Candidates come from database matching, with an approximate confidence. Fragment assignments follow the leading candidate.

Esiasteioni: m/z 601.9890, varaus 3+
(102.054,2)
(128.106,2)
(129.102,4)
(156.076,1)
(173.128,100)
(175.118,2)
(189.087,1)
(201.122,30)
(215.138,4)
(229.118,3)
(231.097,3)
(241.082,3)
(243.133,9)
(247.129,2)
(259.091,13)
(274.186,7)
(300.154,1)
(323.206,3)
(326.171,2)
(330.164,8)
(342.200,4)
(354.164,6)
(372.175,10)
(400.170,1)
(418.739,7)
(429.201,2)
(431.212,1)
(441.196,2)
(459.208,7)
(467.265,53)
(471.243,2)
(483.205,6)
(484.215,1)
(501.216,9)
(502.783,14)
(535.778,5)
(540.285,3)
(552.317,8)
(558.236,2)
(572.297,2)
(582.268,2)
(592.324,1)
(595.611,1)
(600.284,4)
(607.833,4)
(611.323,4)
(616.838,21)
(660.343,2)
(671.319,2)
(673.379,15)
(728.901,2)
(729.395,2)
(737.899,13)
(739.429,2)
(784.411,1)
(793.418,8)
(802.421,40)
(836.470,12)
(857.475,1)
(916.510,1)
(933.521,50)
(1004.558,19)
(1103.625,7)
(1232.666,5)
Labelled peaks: 175.118 y1, 274.186 y2, 540.285 y4, 611.323 y5, 836.470 y7, 418.739 y7++, 933.521 y8, 467.265 y8++, 1004.558 y9, 502.783 y9++, 1103.625 y10, 552.317 y10++, 1232.666 y11, 616.838 y11++, 673.379 y12++, 737.899 y13++, 802.421 y14++, 201.122 b2, 330.164 b3, 459.208 b4, 607.833 y11-H2O++, 728.901 y13-H2O++, 793.418 y14-H2O++, 441.196 b4-H2O, 173.128 a2, 431.212 a4, 215.138 int. IE-CO, 229.118 int. EV, 231.097 int. EE-CO, 241.082 int. EE-H2O, 243.133 int. IE, 259.091 int. EE, 300.154 int. EVA, 323.206 int. PPK, 342.200 int. IEV, 354.164 int. IEE-H2O, 372.175 int. IEE, 471.243 int. EIEV, 501.216 int. EEIE, 660.343 int. PPKAHE, 102.054 immonium E
Candidate sequences:
#1 SIEEIEVAPPKAHEVR (99%)
Modified residues: none
Chemical formula: C79H130N22O26
Calculated monoisotopic mass: 1802.9527 Da
Explained intensity: 91%
Measured neutral mass: 1802.945 Da

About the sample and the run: The biological material was derived from Homo sapiens. Fragmentation: HCD.